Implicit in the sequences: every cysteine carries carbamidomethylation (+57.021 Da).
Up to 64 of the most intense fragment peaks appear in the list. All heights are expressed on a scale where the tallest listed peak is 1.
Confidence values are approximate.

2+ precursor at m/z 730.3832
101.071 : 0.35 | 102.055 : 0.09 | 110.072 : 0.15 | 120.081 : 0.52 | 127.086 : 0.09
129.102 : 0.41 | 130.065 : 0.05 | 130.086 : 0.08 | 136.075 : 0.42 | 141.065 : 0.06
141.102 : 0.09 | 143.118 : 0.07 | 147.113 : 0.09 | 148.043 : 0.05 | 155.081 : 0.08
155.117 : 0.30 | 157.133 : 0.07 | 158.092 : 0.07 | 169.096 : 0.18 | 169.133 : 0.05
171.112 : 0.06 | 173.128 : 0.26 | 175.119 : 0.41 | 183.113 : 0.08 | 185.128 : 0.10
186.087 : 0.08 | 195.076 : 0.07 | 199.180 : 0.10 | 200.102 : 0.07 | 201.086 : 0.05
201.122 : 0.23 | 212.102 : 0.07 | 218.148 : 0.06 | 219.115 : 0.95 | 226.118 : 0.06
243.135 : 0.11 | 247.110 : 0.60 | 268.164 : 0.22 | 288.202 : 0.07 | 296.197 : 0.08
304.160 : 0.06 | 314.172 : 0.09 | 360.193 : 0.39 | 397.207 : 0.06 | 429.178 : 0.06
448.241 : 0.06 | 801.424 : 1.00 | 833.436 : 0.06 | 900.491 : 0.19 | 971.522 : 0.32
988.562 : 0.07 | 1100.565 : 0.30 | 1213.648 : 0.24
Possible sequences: {"M(+15.99)VIEAVPAVEMVR": "very high"}
Modifications: oxidation on M1 | Chemical formula: C63H110N16O19S2 | Precursor mass error: -3.8 ppm | Share of listed intensity explained: 56% | Bonds covered: 6 of 12 | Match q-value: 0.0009 | Species: Phaeocystis antarctica | Observed mass: 1458.752 Da
Labelled peaks:
  175.119 y1
  801.424 y7
  900.491 y8
  971.522 y9
  1100.565 y10
  1213.648 y11
  247.110 b2
  360.193 b3
  158.092 y1-NH3
  183.113 b2-CH4SO
  296.197 b3-CH4SO
  219.115 a2
  141.102 internal PA-CO
  143.118 internal AV-CO
  169.096 internal PA
  171.112 internal AV
  201.086 internal EA
  243.135 internal IE
  268.164 internal AVP
  397.207 internal EAVP
  102.055 Imm-E

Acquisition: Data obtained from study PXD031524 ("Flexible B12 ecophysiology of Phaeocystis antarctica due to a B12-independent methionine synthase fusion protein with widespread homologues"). The analysed material came from Phaeocystis antarctica. The enzyme used for digestion was trypsin. The instrument in this experiment was Q Exactive.